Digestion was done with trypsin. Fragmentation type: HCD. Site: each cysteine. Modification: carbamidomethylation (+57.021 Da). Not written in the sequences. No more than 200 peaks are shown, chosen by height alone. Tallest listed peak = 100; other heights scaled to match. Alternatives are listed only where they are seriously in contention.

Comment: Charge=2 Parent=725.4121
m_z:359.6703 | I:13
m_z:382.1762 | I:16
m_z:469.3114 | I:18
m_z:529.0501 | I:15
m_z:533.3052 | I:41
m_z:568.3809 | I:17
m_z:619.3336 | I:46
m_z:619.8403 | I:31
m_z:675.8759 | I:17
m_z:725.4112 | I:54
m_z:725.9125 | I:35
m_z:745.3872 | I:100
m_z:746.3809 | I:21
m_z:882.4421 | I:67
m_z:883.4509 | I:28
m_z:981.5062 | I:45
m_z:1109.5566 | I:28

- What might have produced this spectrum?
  {"VLKQVHPDTGISR": "very strong"}

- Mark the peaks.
  y7 745.3872 | y8 882.4421 | p++ 725.4112 | y11++ 619.3336 | y9 981.5062 | y5 533.3052 | p++ M+1 725.9125 | y11++ M+1 619.8403 | y8 M+1 883.4509 | y10 1109.5566 | b4 469.3114 | y12++ 675.8759 | b5 568.3809

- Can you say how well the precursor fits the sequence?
  With a calculated m/z of 725.4123, the error comes to -0.2 ppm.

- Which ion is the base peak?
  The signal at m/z 745.3872 is annotated y7: the last 7 residues (PDTGISR), charge 1+.

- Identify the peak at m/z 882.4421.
  The signal at m/z 882.4421 corresponds to y8, namely the last 8 residues (HPDTGISR), charge 1+.